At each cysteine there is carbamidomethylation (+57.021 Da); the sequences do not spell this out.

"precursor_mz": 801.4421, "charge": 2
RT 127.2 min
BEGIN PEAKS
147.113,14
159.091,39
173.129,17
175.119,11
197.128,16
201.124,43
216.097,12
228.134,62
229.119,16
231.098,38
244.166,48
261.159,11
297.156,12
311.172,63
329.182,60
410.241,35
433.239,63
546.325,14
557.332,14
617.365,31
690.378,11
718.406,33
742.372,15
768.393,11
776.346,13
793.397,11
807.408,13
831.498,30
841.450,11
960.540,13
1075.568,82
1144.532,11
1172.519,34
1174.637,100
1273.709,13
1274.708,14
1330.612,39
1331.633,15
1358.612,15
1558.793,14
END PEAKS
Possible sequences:
  LNTVVDEITAITGQK, 99%
Precursor mass error: +1.5 ppm
Share of listed intensity explained: 63%
Bonds covered: 11 of 14
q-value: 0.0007
From protein: Large ribosomal subunit protein uL5 (rplE, Q6MJ25)
Neutral mass: 1600.870 Da
Order not fixed by the main ion series: L1-N2, T12-Q14
Peak assignments:
BEGIN PEAKS
147.113,14 [y1]
159.091,39 [none]
173.129,17 [internal TV-CO]
175.119,11 [none]
197.128,16 [none]
201.124,43 [internal TV]
216.097,12 [internal NT]
228.134,62 [b2]
229.119,16 [none]
231.098,38 [none]
244.166,48 [none]
261.159,11 [none]
297.156,12 [none]
311.172,63 [b3-H2O]
329.182,60 [b3]
410.241,35 [b4-H2O]
433.239,63 [y4]
546.325,14 [y5]
557.332,14 [none]
617.365,31 [y6]
690.378,11 [none]
718.406,33 [y7]
742.372,15 [none]
768.393,11 [none]
776.346,13 [none]
793.397,11 [none]
807.408,13 [none]
831.498,30 [y8]
841.450,11 [none]
960.540,13 [y9]
1075.568,82 [y10]
1144.532,11 [none]
1172.519,34 [none]
1174.637,100 [y11]
1273.709,13 [y12]
1274.708,14 [y12 M+1]
1330.612,39 [none]
1331.633,15 [none]
1358.612,15 [none]
1558.793,14 [none]
END PEAKS

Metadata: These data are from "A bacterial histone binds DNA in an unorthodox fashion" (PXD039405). Recorded for this sample: organism: Bdellovibrio bacteriovorus; material: cells; extract: whole cell extract; method: Q Exactive, HCD, 120 min gradient. Protease for the digest: trypsin. The peptide ions were fragmented by HCD.